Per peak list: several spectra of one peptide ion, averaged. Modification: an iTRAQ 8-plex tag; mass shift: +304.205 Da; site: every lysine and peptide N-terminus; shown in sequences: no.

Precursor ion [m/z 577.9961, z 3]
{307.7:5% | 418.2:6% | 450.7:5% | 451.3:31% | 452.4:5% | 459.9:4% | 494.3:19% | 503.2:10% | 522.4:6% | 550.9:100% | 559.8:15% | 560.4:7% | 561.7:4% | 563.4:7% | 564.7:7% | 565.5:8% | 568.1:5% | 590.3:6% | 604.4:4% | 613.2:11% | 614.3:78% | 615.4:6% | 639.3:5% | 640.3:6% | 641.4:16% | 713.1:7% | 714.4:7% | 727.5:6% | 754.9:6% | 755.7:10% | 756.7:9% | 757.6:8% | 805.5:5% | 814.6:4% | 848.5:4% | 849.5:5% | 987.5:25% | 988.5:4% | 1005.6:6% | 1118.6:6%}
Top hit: GNDVDLSIYK
Probability: 99%
Modified residues: only the fixed ones
Molecular formula: C63[13C]14H126N18[15N]2O24
Explained intensity: 72%
Bonds covered: 5 of 9
Protein match: Probable phospholipid hydroperoxide glutathione peroxidase 6, mitochondrial (GPX6, O48646)
Protein's organism: Arabidopsis thaliana
Order not shown by the fragments: G1-D5
Interpreted peaks: b8-H2O++ = 550.9, y2 = 614.3, y1 = 451.3, b7-H2O = 987.5, b7-H2O++ = 494.3, b9++ = 641.4, b8++ = 559.8, b7++ = 503.2, a3 = 563.4, y2 isotope = 615.4, y3 = 727.5, b8 = 1118.6, b7 = 1005.6, y1 isotope = 452.4, y2++ = 307.7, b5 = 805.5, b7-H2O isotope = 988.5, b6++ = 459.9, y4 = 814.6

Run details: Derived from Arabidopsis thaliana. Fragmentation used: CID. Fragment masses are of low resolution, good to about 0.5 m/z.